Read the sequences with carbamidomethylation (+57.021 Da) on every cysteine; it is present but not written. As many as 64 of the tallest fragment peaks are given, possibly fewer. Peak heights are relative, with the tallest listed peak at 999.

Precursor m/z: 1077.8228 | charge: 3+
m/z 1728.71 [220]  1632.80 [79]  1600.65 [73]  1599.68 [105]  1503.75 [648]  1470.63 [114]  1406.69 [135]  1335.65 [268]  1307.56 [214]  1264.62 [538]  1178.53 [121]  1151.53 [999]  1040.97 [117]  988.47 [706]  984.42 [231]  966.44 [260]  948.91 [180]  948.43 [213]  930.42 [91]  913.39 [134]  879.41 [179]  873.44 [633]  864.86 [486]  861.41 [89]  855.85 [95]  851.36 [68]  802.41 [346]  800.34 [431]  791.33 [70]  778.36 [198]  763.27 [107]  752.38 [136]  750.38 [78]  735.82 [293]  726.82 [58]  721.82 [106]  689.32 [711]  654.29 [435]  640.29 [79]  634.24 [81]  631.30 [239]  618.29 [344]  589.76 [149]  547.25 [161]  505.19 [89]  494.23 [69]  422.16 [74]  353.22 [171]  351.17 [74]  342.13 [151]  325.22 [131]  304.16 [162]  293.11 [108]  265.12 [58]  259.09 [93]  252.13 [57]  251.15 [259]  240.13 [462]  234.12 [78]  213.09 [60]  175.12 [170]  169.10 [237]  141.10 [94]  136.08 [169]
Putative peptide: LHQDHFTSPDEYEEPAALYDAIAANEER
How sure: almost certain
Chemical formula: C141H203N37O51
Monoisotopic mass: 3230.4429 Da
Matched intensity: 94%
Bonds covered: 23 of 27
Stretches of unproven order: L1-H2, Q3-D4, P9-D10, N25-E26
Annotated peaks: y10 (1151.53), y6 (689.32), y9 (988.47), y14 (1503.75), y8 (873.44), y11 (1264.62), b14(2+) (864.86), int PAA (240.13), b11(2+) (654.29), b13(2+) (800.34), y7 (802.41), y5 (618.29), b12(2+) (735.82), y12 (1335.65), b8 (966.44), b2 (251.15), b5 (631.30), int PA (169.10), b17(2+) (984.42), b14 (1728.71), b11 (1307.56), b8-H2O (948.43), b6 (778.36), b16(2+) (948.91), b7 (879.41), int PAAL (353.22), y1 (175.12), imm(Y) (136.08), y2 (304.16), y4 (547.25), int PDE (342.13), b10(2+) (589.76), y14(2+) (752.38), y13 (1406.69), b15(2+) (913.39), b10 (1178.53), b18(2+) (1040.97), b12 (1470.63), int EY (293.11), int PDEYEE (763.27), b13 (1599.68), b14-H2O(2+) (855.85), int PA-CO (141.10), int EE (259.09), int PDEY (505.19), b7-H2O (861.41), int PDEYE (634.24), y15 (1632.80), int EYE (422.16), b13-H2O(2+) (791.33), b4 (494.23), int PD (213.09), b12-H2O(2+) (726.82), int EY-CO (265.12)

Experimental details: Sample details: run type: standard. Fragmentation method: HCD. Material: synthetic peptides.